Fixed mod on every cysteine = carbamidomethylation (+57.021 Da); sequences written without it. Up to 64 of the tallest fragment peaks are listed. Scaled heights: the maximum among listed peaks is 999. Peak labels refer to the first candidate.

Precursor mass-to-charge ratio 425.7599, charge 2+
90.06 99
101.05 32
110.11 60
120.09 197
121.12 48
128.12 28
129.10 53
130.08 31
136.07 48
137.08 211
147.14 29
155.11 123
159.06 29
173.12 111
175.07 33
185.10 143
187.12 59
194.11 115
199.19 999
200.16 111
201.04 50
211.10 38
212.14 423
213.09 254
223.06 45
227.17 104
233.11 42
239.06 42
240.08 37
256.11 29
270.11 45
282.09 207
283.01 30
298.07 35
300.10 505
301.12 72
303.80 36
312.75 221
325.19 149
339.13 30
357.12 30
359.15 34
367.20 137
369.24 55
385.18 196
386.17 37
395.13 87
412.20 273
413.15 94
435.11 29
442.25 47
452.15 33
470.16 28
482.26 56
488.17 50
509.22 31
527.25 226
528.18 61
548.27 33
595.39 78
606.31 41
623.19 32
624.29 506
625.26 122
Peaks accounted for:
ion	m/z
y(1)-H2O	137.08
y(1)	155.11
y(2)-H2O	194.11
a(2)	199.19
y(2)	212.14
b(2)	227.17
y(6)++	312.75
y(3)	325.19
y(4)	412.20
y(4) iso1	413.15
y(5)	527.25
y(5) iso1	528.18
y(6)-H2O	606.31
y(6)	624.29
y(6) iso1	625.26
First choice: LIPDSIGK[Label:13C(6)15N(2)] 0.99
Chemical formula: C32[13C]6H67N7[15N]2O12
Error: +0.2 ppm
Intensity explained: 50%
Cleavages seen: 6 of 7
Taxon: Homo sapiens
Measured neutral mass: 849.505 Da
Order not fixed by the main ion series: none

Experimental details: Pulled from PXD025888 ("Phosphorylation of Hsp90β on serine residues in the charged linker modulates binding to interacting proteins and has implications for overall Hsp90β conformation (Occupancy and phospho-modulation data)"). The material is from Homo sapiens. What were the spectra measured on? Orbitrap Fusion. Fragments were measured at unit resolution, so match them within 0.5 m/z.